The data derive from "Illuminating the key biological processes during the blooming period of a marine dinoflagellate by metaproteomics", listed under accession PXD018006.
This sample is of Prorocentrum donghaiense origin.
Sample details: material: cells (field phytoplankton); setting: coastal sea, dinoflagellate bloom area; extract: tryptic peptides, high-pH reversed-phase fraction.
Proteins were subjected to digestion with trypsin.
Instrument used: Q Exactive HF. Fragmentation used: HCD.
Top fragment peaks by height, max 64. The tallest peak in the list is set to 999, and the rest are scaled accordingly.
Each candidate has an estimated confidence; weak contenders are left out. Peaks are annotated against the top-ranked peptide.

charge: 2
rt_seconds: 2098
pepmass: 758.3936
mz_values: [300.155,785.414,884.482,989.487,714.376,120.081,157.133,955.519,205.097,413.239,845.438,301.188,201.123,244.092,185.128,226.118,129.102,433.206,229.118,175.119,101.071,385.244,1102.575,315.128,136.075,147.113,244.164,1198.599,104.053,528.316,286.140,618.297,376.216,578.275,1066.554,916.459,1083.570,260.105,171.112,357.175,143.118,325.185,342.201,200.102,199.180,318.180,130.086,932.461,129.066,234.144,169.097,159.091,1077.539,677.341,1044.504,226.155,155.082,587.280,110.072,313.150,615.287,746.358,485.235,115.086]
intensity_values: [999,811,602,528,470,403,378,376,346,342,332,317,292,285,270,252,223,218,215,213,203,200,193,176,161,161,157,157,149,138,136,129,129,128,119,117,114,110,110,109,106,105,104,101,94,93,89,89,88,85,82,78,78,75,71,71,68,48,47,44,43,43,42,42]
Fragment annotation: no assignments
Best hit: no reliable match
Observed mass: 1514.773 Da